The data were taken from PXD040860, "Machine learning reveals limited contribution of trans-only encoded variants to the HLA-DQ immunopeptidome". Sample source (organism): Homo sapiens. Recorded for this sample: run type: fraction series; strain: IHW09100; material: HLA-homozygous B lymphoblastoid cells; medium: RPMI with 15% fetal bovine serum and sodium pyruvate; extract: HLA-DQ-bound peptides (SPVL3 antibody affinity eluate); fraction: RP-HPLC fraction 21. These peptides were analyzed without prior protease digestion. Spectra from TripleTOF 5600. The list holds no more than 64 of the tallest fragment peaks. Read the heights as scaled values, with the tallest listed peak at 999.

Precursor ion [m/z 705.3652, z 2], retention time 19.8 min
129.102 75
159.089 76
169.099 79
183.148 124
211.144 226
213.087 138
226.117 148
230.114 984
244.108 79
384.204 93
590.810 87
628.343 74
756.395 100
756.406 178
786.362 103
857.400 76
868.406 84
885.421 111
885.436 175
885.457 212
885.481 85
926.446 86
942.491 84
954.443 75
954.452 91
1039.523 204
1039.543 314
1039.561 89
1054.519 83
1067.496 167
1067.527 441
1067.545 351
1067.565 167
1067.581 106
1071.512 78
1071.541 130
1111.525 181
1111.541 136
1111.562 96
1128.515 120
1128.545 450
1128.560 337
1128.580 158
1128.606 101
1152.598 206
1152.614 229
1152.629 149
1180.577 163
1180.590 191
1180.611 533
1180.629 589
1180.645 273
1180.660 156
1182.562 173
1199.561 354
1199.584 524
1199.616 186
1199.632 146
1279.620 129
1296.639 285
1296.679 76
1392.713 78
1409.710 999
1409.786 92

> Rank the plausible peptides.
LPAGWEQRELPN
Confidence in the match: 0.99

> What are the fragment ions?
159.089: Imm-W | 183.148: a2 | 211.144: b2 | 213.087: y2-NH3 | 226.117: int. PAG | 230.114: y2 | 590.810: b10(2+) | 628.343: y5 | 756.395: y6 | 885.436: y7 | 1039.523: a9 | 1067.527: b9 | 1071.512: y8 | 1111.525: y9-NH3 | 1128.545: y9 | 1152.614: a10 | 1180.611: b10 | 1182.562: y10-NH3 | 1199.584: y10 | 1279.620: y11-NH3 | 1296.639: y11 | 1409.710: p

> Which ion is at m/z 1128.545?
Assignment for m/z 1128.545: y9, i.e. the last 9 residues (GWEQRELPN), charge 1+.

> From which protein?
NEDD4-like E3 ubiquitin-protein ligase WWP2 (WWP2, O00308), residues 302 to 313.

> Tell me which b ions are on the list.
b2, b9 and b10.

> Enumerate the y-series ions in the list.
y2, y5, y6, y7, y8, y9, y10 and y11.